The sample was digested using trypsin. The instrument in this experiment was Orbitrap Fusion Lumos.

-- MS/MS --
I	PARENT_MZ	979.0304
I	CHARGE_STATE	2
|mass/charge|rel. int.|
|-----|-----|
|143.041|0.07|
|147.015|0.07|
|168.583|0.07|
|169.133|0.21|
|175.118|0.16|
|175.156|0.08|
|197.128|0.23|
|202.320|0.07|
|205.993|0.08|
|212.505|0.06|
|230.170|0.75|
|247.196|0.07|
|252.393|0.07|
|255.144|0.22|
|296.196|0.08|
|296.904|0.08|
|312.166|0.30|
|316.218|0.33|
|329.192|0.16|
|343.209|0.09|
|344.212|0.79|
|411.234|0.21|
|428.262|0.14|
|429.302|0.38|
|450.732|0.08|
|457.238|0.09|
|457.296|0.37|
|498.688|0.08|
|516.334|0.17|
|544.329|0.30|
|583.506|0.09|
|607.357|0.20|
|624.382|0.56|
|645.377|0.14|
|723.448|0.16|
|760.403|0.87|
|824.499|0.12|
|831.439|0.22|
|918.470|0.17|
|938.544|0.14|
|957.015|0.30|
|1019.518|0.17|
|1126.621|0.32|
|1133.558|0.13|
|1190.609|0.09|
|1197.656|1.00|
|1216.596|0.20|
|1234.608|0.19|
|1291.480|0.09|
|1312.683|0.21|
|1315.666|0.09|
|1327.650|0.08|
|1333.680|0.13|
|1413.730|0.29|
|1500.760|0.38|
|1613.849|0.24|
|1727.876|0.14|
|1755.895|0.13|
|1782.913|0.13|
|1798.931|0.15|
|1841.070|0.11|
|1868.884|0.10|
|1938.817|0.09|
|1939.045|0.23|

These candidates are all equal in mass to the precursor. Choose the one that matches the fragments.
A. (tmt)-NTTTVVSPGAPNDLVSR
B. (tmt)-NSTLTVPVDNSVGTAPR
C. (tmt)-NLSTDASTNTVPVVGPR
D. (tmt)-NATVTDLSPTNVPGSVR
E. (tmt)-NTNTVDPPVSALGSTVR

C ((tmt)-NLSTDASTNTVPVVGPR).

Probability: 0.99
Peak labels: 175.118 = y1, 329.192 = y3, 428.262 = y4, 624.382 = y6, 723.448 = y7, 824.499 = y8, 938.544 = y9, 1126.621 = y11, 1197.656 = y12, 1312.683 = y13, 1413.730 = y14, 1500.760 = y15, 1613.849 = y16, 344.212 = b1, 457.296 = b2, 544.329 = b3, 645.377 = b4, 760.403 = b5, 831.439 = b6, 918.470 = b7, 1019.518 = b8, 1133.558 = b9, 1234.608 = b10, 1333.680 = b11, 255.144 = y2-NH3, 312.166 = y3-NH3, 411.234 = y4-NH3, 607.357 = y6-NH3, 1216.596 = b10-H2O, 1315.666 = b11-H2O, 316.218 = a1, 429.302 = a2, 516.334 = a3, 169.133 = int(VP-CO), 197.128 = int(VP), 296.196 = int(VPV), 230.170 = tag ion